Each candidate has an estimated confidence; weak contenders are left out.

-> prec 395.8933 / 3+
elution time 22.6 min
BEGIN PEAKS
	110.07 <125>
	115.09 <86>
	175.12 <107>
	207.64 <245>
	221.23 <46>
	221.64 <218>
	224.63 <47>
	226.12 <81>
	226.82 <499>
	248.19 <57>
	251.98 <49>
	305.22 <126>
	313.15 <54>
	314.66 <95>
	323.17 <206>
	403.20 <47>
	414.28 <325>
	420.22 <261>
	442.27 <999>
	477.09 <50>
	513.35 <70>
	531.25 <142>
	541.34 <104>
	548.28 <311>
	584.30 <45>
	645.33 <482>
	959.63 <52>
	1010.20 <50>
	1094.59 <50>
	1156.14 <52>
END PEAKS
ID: (+304.21)-HVPQSGTR (almost certain)
Formula: C44[13C]7H85N15[15N]2O15 | Bonds covered: 5 of 7 | Source protein: Putative lipoprotein (Bd0296, Q6MR05) | Residues: 771-778 | Precursor neutral mass: 1184.658 Da
Annotation: {"b1": 442.27, "y6": 645.33, "a1": 414.28, "y5": 548.28, "y4": 420.22, "b1 2+": 221.64, "y6 2+": 323.17, "y5-NH3": 531.25, "cleaved tag": 305.22, "imm. H": 110.07, "y1": 175.12, "b2": 541.34, "y6-NH3 2+": 314.66, "PQ internal": 226.12, "a2": 513.35, "PQS internal": 313.15, "y4-NH3": 403.20}

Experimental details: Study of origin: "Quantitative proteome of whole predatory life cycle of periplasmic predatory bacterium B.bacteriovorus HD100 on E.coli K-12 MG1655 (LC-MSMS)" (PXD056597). The origin of the sample is Bdellovibrio bacteriovorus HD100. Sample conditions: strain: HD100 and K-12 MG1655; material: cell pellet; genotype: wild type; medium: Ca/HEPES buffer. Digestion enzyme: trypsin. MS instrument: Orbitrap Fusion Lumos.